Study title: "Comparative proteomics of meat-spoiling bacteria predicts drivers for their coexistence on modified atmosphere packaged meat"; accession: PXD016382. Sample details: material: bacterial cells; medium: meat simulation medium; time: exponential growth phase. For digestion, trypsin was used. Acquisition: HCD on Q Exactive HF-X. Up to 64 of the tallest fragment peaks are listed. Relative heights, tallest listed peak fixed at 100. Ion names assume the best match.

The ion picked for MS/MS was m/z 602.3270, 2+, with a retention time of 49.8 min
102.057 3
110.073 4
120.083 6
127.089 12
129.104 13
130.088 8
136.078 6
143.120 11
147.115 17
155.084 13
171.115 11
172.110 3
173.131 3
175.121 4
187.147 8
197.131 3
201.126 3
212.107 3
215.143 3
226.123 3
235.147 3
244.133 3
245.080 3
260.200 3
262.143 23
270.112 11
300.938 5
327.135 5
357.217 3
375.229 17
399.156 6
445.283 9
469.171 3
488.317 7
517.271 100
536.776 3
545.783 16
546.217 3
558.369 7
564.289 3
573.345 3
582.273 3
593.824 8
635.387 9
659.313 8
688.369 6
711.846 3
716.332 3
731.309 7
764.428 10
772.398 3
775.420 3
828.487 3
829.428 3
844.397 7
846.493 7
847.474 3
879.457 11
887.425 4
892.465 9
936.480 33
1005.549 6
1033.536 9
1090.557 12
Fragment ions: 147.12 y1 +K; 262.14 y2 +D; 375.23 y3 +I; 488.32 y4 +I; 635.39 y5 +F; 764.43 y6 +E; 879.46 y7 +D; 936.48 y8 +G; 1033.54 y9 +P; 517.27 y9^2; 1090.56 y10 +G; 545.78 y10^2; 171.12 b2 +LG; 716.33 b7; 829.43 b8 +I; 129.10 y1-H2O; 130.09 y1-NH3; 244.13 y2-H2O; 357.22 y3-H2O; 536.78 y10-H2O^2; 143.12 a2; 127.09 int(GP-CO); 155.08 int(GP); 212.11 int(GPG); 245.08 int(DE); 270.11 int(PGD); 327.14 int(GPGD); 399.16 int(PGDE); 659.31 int(PGDEFI); 102.06 Imm-E; 120.08 Imm-F
Best hit: LGPGDEFIIDK [99%]
Modifications: none; Elemental formula: C55H86N12O18; Mass error: +17.6 ppm; Explained intensity: 73%; From protein: GTPase Era (era, A0A2X0PX26); Location: 101-111; Measured neutral mass: 1202.639 Da; Stretches of unproven order: none
Probable co-eluting peptide: VYTHDDIIGTEIGGALK, charge 3, m/z 601.33; its peaks: 260.20 y2; 445.28 y5; 558.37 y6; 731.31 b6; 844.40 b7